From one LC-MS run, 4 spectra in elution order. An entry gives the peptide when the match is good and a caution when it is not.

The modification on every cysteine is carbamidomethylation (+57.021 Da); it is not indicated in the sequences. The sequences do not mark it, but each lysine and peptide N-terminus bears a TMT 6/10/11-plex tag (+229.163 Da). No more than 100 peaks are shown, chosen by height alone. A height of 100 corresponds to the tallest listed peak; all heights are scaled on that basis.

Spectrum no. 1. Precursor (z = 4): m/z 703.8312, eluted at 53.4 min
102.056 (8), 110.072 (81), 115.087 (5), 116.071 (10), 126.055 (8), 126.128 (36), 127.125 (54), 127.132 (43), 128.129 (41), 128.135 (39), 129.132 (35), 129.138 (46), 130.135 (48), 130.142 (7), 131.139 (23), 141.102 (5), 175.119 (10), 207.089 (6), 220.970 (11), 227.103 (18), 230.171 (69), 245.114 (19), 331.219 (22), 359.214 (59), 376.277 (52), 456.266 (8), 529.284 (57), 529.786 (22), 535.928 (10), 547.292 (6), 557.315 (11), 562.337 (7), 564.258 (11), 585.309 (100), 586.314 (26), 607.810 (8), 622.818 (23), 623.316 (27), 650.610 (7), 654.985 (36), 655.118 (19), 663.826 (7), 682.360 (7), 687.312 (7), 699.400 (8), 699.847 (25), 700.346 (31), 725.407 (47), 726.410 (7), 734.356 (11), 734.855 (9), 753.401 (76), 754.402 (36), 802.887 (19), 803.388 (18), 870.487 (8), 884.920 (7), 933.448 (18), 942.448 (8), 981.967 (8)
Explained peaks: 376.277 is y1, 562.337 is y3, 699.400 is y4, 529.284 is y7 2+, 699.847 is y10 2+, 687.312 is y15 3+, 359.214 is b1, 456.266 is b2, 585.309 is b3, 682.360 is b4, 753.401 is b5, 734.356 is y11-H3PO4 2+, 802.887 is y12-H3PO4 2+, 331.219 is a1, 557.315 is a3, 725.407 is a5, 227.103 is internal PE, 102.056 is imm E, 110.072 is imm H, 230.171 is cleaved tag, 126.128 is reporter, 127.125 is reporter, 127.132 is reporter, 128.129 is reporter, 128.135 is reporter, 129.132 is reporter, 129.138 is reporter, 130.135 is reporter, 130.142 is reporter, 131.139 is reporter, 529.786 is y7 2+ M+1, 586.314 is b3 M+1, 700.346 is y10 2+ M+1, 726.410 is a5 M+1, 734.855 is y11-H3PO4 2+ M+1, 754.402 is b5 M+1, 803.388 is y12-H3PO4 2+ M+1
First choice: EPEPAPPYHS[Phospho]PEDSRDHADK
Match confidence: high

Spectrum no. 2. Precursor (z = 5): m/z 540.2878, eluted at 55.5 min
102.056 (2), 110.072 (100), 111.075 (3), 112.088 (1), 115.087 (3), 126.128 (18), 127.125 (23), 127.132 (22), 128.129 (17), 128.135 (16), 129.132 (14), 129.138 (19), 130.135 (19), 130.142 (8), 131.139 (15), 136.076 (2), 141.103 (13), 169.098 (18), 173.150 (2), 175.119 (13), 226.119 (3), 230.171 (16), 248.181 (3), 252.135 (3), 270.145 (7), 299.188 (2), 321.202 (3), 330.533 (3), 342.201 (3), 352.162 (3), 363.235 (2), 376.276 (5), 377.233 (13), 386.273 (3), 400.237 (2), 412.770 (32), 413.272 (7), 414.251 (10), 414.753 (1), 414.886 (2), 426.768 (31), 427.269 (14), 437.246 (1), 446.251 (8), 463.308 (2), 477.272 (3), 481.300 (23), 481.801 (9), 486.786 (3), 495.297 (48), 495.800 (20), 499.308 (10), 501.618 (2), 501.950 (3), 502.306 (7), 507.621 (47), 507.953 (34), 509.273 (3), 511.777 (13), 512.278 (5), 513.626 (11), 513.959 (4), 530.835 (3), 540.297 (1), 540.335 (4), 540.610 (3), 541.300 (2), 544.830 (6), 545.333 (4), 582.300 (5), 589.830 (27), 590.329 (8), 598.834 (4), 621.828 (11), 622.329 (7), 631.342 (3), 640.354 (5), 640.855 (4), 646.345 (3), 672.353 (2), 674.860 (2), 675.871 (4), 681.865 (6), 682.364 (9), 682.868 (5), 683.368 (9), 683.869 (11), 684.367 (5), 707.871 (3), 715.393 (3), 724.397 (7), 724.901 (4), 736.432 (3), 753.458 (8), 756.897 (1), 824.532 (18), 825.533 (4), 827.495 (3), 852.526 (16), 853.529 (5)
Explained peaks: 175.119 is y1, 446.251 is y5 2+, 386.273 is b1, 299.188 is b4 2+, 753.458 is b6, 377.233 is b6 2+, 852.526 is b7, 426.768 is b7 2+, 495.297 is b8 2+, 330.533 is b8 3+, 544.830 is b9 2+, 827.495 is y5-CH4SO, 414.251 is y5-CH4SO 2+, 437.246 is y5-H2O 2+, 509.273 is y7-H3PO4 2+, 621.828 is y9-H3PO4 2+, 672.353 is y10-H3PO4 2+, 707.871 is y11-H3PO4 2+, 736.432 is b6-NH3, 486.786 is b8-NH3 2+, 824.532 is a7, 141.103 is internal PA-CO, 169.098 is internal PA, 226.119 is internal PQ, 252.135 is internal PAT-H2O, 270.145 is internal PAT, 110.072 is imm H, 112.088 is imm R-NH3, 230.171 is cleaved tag, 126.128 is reporter, 127.125 is reporter, 127.132 is reporter, 128.129 is reporter, 128.135 is reporter, 129.132 is reporter, 129.138 is reporter, 130.135 is reporter, 130.142 is reporter, 131.139 is reporter, 111.075 is imm H M+1, 414.753 is y5-CH4SO 2+ M+1, 427.269 is b7 2+ M+1, 495.800 is b8 2+ M+1, 545.333 is b9 2+ M+1, 622.329 is y9-H3PO4 2+ M+1, 825.533 is a7 M+1, 853.529 is b7 M+1
First choice: RGPGVGVHVPATPQGS[Phospho]PM[Oxidation]KDR
Match confidence: high

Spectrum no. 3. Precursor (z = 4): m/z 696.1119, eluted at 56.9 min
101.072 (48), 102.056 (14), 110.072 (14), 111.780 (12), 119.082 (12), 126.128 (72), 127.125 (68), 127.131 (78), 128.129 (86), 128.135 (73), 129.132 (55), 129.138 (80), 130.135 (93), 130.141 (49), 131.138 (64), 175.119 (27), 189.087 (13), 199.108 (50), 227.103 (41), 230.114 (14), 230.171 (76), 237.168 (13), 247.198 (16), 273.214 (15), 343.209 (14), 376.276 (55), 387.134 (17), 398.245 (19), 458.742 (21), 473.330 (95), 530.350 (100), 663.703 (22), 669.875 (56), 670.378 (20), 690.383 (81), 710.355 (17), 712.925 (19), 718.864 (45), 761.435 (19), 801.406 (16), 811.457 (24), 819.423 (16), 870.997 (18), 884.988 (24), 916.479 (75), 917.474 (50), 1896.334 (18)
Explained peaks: 376.276 is y1, 473.330 is y2, 237.168 is y2 2+, 530.350 is y3, 690.383 is y4, 819.423 is y5, 916.479 is y6, 458.742 is y6 2+, 718.864 is b11 2+, 801.406 is y5-H2O, 398.245 is b5-H3PO4 2+, 669.875 is b11-H3PO4 2+, 710.355 is b11-NH3 2+, 189.087 is internal ST, 199.108 is internal PE-CO, 227.103 is internal PE, 230.114 is internal TQ, 387.134 is internal PEC, 101.072 is imm Q, 102.056 is imm E, 230.171 is cleaved tag, 126.128 is reporter, 127.125 is reporter, 127.131 is reporter, 128.129 is reporter, 128.135 is reporter, 129.132 is reporter, 129.138 is reporter, 130.135 is reporter, 130.141 is reporter, 131.138 is reporter, 670.378 is b11-H3PO4 2+ M+1, 917.474 is y6 M+1
First choice: SRRPS[Phospho]VTQGTGLSTQPECGPK
Match confidence: low
Competing matches: S[Phospho]RRPSVTQGTGLSTQPECGPK (very low); SRRPSVT[Phospho]QGTGLSTQPECGPK (very low)

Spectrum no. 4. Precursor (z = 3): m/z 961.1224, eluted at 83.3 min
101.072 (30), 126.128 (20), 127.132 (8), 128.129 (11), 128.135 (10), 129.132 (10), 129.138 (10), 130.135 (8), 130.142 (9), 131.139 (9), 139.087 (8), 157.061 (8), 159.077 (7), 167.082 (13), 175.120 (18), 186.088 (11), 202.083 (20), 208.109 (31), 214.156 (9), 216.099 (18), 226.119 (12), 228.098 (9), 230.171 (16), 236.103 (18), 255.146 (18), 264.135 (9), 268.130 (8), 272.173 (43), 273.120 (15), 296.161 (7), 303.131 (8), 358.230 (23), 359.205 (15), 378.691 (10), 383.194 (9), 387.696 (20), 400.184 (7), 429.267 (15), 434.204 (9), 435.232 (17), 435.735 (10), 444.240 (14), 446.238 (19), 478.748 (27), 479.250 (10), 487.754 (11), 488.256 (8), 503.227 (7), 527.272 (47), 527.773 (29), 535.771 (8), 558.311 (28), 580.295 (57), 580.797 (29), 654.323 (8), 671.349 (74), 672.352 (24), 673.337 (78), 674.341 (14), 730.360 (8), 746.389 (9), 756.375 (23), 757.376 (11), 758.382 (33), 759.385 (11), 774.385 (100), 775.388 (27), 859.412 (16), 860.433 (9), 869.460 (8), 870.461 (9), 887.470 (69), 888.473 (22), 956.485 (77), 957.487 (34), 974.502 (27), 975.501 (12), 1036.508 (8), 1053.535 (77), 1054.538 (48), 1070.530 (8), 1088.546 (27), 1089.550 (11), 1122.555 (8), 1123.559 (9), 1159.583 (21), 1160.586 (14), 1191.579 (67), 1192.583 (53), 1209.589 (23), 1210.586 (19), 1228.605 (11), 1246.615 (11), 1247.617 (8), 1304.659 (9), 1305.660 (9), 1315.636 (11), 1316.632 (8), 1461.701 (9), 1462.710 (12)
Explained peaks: 175.120 is y1, 272.173 is y2, 359.205 is y3, 446.238 is y4, 671.349 is y6, 758.382 is y7, 956.485 is y9, 478.748 is y9 2+, 1053.535 is y10, 527.272 is y10 2+, 358.230 is b1, 429.267 is b2, 558.311 is b3, 673.337 is b4, 774.385 is b5, 887.470 is b6, 974.502 is b7, 1088.546 is b8, 1159.583 is b9, 1246.615 is b10, 1461.701 is b12, 255.146 is y2-NH3, 654.323 is y6-NH3, 1036.508 is y10-NH3, 1122.555 is y11-H3PO4, 1209.589 is y12-H3PO4, 756.375 is b5-H2O, 869.460 is b6-H2O, 1070.530 is b8-H2O, 1228.605 is b10-H2O, 1315.636 is b11-H2O, 746.389 is a5, 159.077 is internal AS, 186.088 is internal NA, 202.083 is internal SN, 216.099 is internal SQ, 226.119 is internal PQ, 273.120 is internal SNA, 296.161 is internal PPT, 303.131 is internal SSQ, 383.194 is internal PPTS, 400.184 is internal SPQS, 101.072 is imm Q, 230.171 is cleaved tag, 126.128 is reporter, 127.132 is reporter, 128.129 is reporter, 128.135 is reporter, 129.132 is reporter, 129.138 is reporter, 130.135 is reporter, 130.142 is reporter, 131.139 is reporter, 479.250 is y9 2+ M+1, 527.773 is y10 2+ M+1, 672.352 is y6 M+1, 674.341 is b4 M+1, 757.376 is b5-H2O M+1, 759.385 is y7 M+1, 775.388 is b5 M+1, 870.461 is b6-H2O M+1, 888.473 is b6 M+1, 957.487 is y9 M+1, 975.501 is b7 M+1, 1054.538 is y10 M+1, 1089.550 is b8 M+1, 1123.559 is y11-H3PO4 M+1, 1160.586 is b9 M+1, 1210.586 is y12-H3PO4 M+1, 1247.617 is b10 M+1, 1316.632 is b11-H2O M+1, 1462.710 is b12 M+1
First choice: QAEDTISNASSQLSS[Phospho]PPTSPQSSPR
Match confidence: fairly high
Competing matches: QAEDTISNASSQLS[Phospho]SPPTSPQSSPR (very low)

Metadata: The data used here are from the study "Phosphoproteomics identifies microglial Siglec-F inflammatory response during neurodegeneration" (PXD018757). Material from Mus musculus was analysed. The sample: method: TMT labelled, phosphopeptide enrichment, LC-MS/MS. Enzyme used for proteolysis: trypsin. Fragmentation was carried out by HCD.